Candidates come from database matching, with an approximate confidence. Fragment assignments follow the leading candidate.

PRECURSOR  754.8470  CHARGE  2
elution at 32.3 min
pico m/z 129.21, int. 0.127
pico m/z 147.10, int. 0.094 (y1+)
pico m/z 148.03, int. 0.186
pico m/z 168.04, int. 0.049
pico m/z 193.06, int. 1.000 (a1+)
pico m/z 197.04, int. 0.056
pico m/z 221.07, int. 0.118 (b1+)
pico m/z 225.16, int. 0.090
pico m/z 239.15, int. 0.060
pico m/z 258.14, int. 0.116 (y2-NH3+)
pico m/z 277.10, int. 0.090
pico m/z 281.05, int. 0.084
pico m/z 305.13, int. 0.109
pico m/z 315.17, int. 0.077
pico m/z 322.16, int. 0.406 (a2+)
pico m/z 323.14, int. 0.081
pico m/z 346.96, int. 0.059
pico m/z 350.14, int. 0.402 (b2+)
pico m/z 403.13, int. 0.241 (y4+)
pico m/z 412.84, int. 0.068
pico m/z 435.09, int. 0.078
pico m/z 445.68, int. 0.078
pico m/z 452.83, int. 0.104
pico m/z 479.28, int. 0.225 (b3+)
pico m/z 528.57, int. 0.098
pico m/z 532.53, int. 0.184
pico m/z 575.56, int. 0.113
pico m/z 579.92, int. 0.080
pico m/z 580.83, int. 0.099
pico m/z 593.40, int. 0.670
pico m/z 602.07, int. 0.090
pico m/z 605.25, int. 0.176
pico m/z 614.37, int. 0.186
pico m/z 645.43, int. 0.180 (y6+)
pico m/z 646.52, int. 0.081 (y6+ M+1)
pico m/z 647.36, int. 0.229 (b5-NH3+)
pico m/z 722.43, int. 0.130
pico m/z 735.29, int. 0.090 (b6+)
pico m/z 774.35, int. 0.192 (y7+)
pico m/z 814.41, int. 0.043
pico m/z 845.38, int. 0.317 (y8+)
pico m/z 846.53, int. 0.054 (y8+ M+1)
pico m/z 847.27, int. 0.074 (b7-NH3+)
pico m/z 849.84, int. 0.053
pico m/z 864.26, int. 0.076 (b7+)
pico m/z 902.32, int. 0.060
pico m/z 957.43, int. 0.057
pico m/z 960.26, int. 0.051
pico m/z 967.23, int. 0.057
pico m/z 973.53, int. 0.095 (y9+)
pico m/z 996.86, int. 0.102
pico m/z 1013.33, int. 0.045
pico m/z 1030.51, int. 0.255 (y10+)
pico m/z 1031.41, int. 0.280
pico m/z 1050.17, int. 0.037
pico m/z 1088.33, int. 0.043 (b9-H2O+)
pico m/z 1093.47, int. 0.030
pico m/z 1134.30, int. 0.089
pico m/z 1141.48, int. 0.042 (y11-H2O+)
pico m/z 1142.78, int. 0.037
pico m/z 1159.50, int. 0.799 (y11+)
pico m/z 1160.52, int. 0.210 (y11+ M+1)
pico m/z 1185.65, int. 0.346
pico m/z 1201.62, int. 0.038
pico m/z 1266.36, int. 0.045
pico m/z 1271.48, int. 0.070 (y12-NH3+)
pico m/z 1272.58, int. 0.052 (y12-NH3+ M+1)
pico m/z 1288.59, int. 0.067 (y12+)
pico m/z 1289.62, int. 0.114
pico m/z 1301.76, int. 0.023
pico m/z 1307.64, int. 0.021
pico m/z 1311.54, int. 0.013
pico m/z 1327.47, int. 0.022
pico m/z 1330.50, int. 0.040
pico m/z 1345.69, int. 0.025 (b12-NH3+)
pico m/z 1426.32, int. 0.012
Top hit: (+57.02)-YEEGQAELEGAQK (0.55); alternatively YE(+57.02)EGQAELEGAQK (0.15); alternatively none of these (0.30)
Neutral mass: 1507.679 Da

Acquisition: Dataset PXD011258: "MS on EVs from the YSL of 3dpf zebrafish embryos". The sample comes from Danio rerio. Embryos dissociated with collagenase I; exosomes isolated from supernatant by ultracentrifugation; GFP-trap enrichment; nanoLC C18 100 min gradient on Orbitrap Fusion, HCD with ion trap MS2. The sample: material: extracellular vesicles. Proteolysis: trypsin. Instrument: LTQ Orbitrap (fragmentation by HCD). Fragment masses are of low resolution, good to about 0.5 m/z.